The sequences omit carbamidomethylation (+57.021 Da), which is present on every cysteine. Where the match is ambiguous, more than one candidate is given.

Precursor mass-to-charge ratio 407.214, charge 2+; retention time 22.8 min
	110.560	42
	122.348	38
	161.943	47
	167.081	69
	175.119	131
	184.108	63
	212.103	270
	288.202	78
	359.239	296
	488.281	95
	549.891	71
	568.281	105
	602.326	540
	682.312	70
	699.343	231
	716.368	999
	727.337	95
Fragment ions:
175.119	y1
184.108	a2
212.103	b2
288.202	y2
359.239	y3
488.281	y4
602.326	y5
699.343	y6-NH3
716.368	y6
Proposed peptides:
1. PNNEAIR: high, 99%
Mods: none
Elemental formula: C33H56N12O12
Calculated monoisotopic mass: 812.4141 Da
Bond coverage: 6 of 6
Precursor neutral mass: 812.413 Da

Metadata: Organism of origin: Homo sapiens. The fragmentation method was HCD.